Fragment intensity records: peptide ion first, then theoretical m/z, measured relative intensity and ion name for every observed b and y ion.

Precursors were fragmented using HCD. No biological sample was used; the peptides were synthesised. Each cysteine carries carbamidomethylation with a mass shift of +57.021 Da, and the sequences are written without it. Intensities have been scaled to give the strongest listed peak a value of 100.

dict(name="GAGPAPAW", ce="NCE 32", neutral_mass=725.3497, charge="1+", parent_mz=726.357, mz=[598.298, 541.277, 522.267, 451.230, 444.224, 373.187, 354.177, 283.140, 276.134, 205.097], height=[7, 6, 9, 5, 5, 100, 22, 6, 14, 16], ann=["y6", "y5", "b7", "b6", "y4", "y3", "b5", "b4", "y2", "y1"])

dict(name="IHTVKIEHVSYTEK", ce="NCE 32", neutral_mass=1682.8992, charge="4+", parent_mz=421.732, mz=[1105.552, 992.468, 863.426, 821.488, 726.367, 717.385, 666.862, 654.359, 627.298, 617.327, 579.361, 572.827, 553.280, 540.266, 529.311, 524.279, 496.738, 479.777, 478.593, 451.266, 432.217, 411.887, 411.248, 382.221, 377.203, 353.210, 352.198, 320.187, 290.184, 276.155, 251.150, 147.113], height=[6, 11, 12, 1, 30, 4, 7, 2, 98, 23, 9, 8, 14, 36, 6, 45, 9, 26, 4, 7, 28, 1, 1, 6, 50, 5, 27, 6, 3, 26, 100, 52], ann=["y9", "y8", "y7", "b7", "y6", "y12++", "y11++", "b11++", "y5", "y10++", "b5", "b10++", "y9++", "y4", "b9++", "y13+++", "y8++", "b8++", "y12+++", "b4", "y7++", "y10+++", "b7++", "b10+++", "y3", "b9+++", "b3", "b8+++", "b5++", "y2", "b2", "y1"])

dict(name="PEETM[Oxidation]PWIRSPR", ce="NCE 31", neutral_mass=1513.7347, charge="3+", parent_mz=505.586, mz=[709.348, 644.827, 580.306, 529.782, 457.193, 456.264, 359.204, 356.145, 272.172, 227.103, 175.119], height=[100, 83, 28, 7, 2, 22, 5, 8, 3, 35, 10], ann=["y11++", "y10++", "y9++", "y8++", "b4", "y7++", "y3", "b3", "y2", "b2", "y1"])

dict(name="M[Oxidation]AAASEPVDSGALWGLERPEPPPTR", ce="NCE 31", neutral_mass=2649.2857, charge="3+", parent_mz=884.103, mz=[1252.132, 1216.614, 1181.095, 1145.577, 1102.061, 1037.539, 989.013, 949.521, 939.479, 881.965, 838.449, 809.939, 793.420, 774.420, 717.878, 624.838, 577.229, 567.325, 475.264, 448.186, 361.154, 290.117, 219.080, 175.119], height=[1, 14, 25, 34, 12, 100, 4, 3, 10, 38, 6, 1, 5, 3, 3, 4, 3, 42, 1, 3, 13, 36, 51, 7], ann=["y24++", "y23++", "y22++", "y21++", "y20++", "y19++", "y18++", "y8", "y17++", "y16++", "y15++", "y14++", "y7", "y13++", "y12++", "y11++", "b6", "y5", "y8++", "b5", "b4", "b3", "b2", "y1"])

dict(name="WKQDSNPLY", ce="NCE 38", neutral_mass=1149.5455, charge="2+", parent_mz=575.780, mz=[969.479, 856.395, 759.342, 645.299, 558.267, 443.240, 428.701, 392.218, 380.175, 315.182, 295.165, 182.081], height=[5, 4, 100, 10, 10, 14, 6, 17, 8, 14, 13, 35], ann=["b8", "b7", "b6", "b5", "b4", "b3", "b7++", "y3", "b6++", "b2", "y2", "y1"])

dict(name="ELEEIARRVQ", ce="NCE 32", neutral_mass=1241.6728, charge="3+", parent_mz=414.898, mz=[557.322, 500.780, 436.259, 402.246, 371.738, 315.196, 243.134, 147.076], height=[12, 100, 41, 6, 21, 12, 3, 16], ann=["y9++", "y8++", "y7++", "y3", "y6++", "y5++", "b2", "y1"])